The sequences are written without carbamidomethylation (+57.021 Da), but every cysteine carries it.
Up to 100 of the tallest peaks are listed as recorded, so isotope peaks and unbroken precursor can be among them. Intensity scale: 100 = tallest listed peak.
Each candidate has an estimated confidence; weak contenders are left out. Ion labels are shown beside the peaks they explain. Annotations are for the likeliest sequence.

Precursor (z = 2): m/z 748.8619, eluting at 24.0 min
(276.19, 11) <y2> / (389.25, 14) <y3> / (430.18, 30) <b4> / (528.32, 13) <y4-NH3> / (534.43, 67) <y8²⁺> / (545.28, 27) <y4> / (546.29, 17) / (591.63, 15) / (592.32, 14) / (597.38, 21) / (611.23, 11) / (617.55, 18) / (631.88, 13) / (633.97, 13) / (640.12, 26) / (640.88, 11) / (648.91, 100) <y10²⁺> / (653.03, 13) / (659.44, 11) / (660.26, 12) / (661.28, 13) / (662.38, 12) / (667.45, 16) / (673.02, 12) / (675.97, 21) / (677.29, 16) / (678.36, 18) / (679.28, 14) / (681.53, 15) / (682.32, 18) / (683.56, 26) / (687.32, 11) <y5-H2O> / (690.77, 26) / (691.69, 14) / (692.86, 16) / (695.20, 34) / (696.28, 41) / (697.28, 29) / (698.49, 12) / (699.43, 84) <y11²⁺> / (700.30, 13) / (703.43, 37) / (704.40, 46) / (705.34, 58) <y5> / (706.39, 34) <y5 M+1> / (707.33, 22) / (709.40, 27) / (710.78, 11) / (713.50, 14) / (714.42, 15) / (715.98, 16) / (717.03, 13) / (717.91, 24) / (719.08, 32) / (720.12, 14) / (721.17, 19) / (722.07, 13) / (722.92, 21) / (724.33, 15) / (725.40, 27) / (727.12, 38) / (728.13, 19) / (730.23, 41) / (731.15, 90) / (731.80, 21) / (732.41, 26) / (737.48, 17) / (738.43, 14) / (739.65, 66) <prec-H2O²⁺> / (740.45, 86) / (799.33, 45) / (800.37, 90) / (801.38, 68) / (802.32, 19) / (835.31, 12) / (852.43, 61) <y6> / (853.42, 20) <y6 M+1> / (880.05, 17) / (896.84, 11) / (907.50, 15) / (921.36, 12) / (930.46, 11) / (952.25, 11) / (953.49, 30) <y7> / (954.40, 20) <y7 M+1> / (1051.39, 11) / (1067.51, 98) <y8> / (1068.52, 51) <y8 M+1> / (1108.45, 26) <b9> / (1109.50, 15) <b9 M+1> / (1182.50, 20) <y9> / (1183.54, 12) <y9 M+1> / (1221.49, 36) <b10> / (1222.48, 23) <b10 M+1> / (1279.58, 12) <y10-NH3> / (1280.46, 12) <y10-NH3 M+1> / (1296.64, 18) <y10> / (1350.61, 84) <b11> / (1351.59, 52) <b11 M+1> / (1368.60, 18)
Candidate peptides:
1. VTNDNTFCRLEK 99%
Chemical formula: C62H101N19O22S; Monoisotopic mass: 1495.7089 Da; Precursor error: +0.2 ppm; Bond coverage: 11 of 11; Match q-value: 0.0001; Organism: Mus musculus; Order not fixed by the main ion series: none

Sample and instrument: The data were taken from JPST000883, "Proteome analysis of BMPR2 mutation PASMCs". organism=Mus musculus. For digestion, trypsin was used. Instrument for these spectra: Orbitrap Fusion ETD. Fragment masses are of low resolution, good to about 0.5 m/z.